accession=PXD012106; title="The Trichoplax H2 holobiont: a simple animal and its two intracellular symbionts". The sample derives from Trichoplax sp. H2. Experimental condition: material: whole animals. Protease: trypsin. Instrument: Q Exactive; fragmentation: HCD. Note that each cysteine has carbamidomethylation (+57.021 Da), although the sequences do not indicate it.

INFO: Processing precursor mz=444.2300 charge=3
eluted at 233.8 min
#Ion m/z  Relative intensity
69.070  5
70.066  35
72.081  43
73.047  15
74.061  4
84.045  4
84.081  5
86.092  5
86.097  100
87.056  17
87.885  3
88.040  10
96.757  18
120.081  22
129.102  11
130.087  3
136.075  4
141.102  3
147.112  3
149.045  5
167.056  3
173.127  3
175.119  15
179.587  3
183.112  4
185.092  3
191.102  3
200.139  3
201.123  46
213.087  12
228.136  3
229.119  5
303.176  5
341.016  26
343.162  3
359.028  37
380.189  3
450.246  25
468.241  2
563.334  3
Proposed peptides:
#1 DLNPDVNIFQR, probability 95%
Elemental formula: C58H91N17O19
Monoisotopic mass: 1329.6677 Da
Matched intensity: 68%
Bonds covered: 6 of 10
Neutral mass: 1329.668 Da
Stretches of unproven order: D1-L2, P4-N7
Matched peaks:
175.119,y(1)
303.176,y(2)
450.246,y(3)
563.334,y(4)
229.119,b(2)
343.162,b(3)
88.040,a(1)
201.123,a(2)
185.092,PD-CO internal
200.139,LN-CO internal
213.087,PD internal
228.136,LN internal
70.066,imm P
72.081,imm V
84.045,imm Q-NH3
86.097,imm L/I
87.056,imm N
120.081,imm F